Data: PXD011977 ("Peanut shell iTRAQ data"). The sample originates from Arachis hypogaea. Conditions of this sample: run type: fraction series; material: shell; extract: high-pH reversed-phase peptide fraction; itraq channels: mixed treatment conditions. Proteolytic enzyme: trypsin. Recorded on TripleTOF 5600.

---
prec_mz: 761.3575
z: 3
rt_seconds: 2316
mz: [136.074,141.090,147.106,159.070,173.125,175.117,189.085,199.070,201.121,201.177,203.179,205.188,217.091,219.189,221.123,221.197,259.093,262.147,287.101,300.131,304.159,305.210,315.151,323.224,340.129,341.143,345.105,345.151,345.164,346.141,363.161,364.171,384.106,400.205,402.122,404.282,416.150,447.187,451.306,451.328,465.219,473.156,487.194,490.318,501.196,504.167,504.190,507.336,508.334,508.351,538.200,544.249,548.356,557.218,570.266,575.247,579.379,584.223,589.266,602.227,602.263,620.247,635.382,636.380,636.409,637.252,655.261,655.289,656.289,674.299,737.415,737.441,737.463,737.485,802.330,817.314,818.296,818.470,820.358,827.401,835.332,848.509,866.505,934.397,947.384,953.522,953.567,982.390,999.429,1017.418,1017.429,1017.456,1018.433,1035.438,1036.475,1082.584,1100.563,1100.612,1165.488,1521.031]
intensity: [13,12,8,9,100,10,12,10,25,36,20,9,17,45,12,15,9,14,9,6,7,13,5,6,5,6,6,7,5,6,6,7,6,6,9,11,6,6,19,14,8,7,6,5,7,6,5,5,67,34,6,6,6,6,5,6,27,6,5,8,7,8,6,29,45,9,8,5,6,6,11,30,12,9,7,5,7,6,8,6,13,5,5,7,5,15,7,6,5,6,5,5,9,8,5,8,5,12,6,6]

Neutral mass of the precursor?
First m/z − 1.00728, then × 3: 2281.051 Da.

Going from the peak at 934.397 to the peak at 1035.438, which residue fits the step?
Difference 101.041, in line with threonine (T) (residue mass 101.048).

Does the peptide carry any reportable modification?
Yes. On the peptide: an iTRAQ 8-plex tag on K20.

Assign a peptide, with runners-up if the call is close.
TVGGGDDAFNTFFSETGAGK[iTRAQ8plex]
Certainty: very strong

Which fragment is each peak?
508.334  y_2
636.409  y_4
737.441  y_5
579.379  y_3
201.121  b_2
953.522  y_7
287.101  int. GGGD
655.261  b_8-H2O
1035.438  b_11
1082.584  y_8-H2O
820.358  b_9
934.397  b_10
802.330  b_9-H2O
345.105  int. GGDD
1165.488  b_12-NH3
584.223  b_7-H2O
1017.429  b_11-H2O
866.505  y_6

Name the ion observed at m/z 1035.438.
m/z 1035.438, ion b_11, the first 11 residues (TVGGGDDAFNT), charge 1+.

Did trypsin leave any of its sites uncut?
Zero.

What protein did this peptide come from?
Tubulin alpha chain (Ahy_A07g033303, A0A445BU13), residues 41 to 60 (not unique: other genes encoding it, 1).

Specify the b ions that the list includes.
b2, b9, b10 and b11.